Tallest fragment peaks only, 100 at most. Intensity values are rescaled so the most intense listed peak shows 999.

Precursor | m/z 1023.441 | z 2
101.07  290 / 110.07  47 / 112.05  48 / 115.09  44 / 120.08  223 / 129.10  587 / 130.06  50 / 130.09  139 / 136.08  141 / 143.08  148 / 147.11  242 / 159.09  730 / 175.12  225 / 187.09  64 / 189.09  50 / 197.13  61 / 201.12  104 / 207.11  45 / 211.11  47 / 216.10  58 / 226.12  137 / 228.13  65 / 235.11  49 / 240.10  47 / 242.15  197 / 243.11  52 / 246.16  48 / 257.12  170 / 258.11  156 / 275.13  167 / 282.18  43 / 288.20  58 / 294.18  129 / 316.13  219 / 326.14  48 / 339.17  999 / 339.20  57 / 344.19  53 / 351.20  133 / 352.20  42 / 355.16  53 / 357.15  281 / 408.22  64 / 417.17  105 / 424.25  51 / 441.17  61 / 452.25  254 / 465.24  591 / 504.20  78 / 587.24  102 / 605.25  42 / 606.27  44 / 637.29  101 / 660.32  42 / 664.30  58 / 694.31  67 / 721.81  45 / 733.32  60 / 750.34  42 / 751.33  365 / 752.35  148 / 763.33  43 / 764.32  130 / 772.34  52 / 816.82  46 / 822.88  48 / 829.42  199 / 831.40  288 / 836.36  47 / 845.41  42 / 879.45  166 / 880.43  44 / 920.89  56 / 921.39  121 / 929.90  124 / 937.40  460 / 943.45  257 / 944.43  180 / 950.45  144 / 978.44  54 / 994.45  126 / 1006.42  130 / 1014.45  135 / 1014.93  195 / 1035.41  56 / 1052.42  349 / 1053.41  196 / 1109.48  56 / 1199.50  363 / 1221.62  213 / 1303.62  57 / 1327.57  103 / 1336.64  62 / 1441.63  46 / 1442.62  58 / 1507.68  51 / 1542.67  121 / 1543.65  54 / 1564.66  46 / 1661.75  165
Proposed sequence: STWETNKFN[Deamidated]GEGGGDGGGFK, probability 0.99
Chemical formula: C88H124N24O33
Matched intensity: 48%
Bonds covered: 16 of 19
Protein: Nopp140, isoform E (Nopp140, M9PFZ1)
Measured neutral mass: 2044.867 Da
Interpreted peaks: immonium F = 120.08 | y1-H2O = 129.10 | y1-NH3 = 130.09 | y1 = 147.11 | immonium W = 159.09 | b2 = 189.09 | y2 = 294.18 | int WE = 316.13 | int TNK = 344.19 | y3 = 351.20 | b3-H2O = 357.15 | y4 = 408.22 | int TWE = 417.17 | y5 = 465.24 | b4 = 504.20 | b5-H2O = 587.24 | b5 = 605.25 | y7 = 637.29 | y14(2+) = 664.30 | y8 = 694.31 | y9-H2O = 733.32 | y9 = 751.33 | y16-NH3(2+) = 763.33 | y17(2+) = 836.36 | y18-NH3(2+) = 920.89 | y18-NH3(2+) M+1 = 921.39 | y11 = 937.40 | b8 = 994.45 | parent-H2O(2+) = 1014.45 | parent-NH3(2+) = 1014.93 | y12-NH3 = 1035.41 | y12 = 1052.42 | b9 = 1109.48 | y13 = 1199.50 | y14 = 1327.57 | y15 = 1441.63 | y15 M+1 = 1442.62 | y16 = 1542.67

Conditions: The biological source of the sample is Drosophila melanogaster. enzyme=trypsin. The spectra come from Q Exactive, and fragmentation was by HCD.